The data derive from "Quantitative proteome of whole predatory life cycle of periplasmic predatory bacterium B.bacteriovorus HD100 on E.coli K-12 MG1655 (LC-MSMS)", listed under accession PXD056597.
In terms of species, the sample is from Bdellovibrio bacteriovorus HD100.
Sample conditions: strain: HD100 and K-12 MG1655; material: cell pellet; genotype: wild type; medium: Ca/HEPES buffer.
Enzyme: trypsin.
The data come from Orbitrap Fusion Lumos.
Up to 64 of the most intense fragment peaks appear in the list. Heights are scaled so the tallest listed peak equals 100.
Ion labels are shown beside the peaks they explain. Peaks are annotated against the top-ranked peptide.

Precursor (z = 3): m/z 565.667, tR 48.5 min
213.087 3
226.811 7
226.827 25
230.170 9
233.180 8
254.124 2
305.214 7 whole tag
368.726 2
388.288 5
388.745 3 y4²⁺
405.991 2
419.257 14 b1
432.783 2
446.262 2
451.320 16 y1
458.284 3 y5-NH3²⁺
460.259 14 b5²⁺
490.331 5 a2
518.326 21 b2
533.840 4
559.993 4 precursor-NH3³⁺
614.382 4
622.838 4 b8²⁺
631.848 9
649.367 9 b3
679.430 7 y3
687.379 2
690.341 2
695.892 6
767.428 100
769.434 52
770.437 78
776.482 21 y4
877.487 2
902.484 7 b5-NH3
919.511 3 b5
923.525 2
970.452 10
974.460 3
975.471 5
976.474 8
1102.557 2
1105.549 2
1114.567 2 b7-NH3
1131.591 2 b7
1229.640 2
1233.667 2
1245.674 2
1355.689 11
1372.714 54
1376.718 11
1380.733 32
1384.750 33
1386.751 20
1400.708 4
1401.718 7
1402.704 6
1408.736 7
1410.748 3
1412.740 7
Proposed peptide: [TMTpro]-NVMNRPDIK[TMTpro] - high
Formula: C61[13C]14H129N17[15N]4O20S | Calculated monoisotopic mass: 1693.9795 Da | Backbone bonds with an ion: 7 of 8 | Neutral mass: 1693.979 Da | Order taken from the database: N4-R5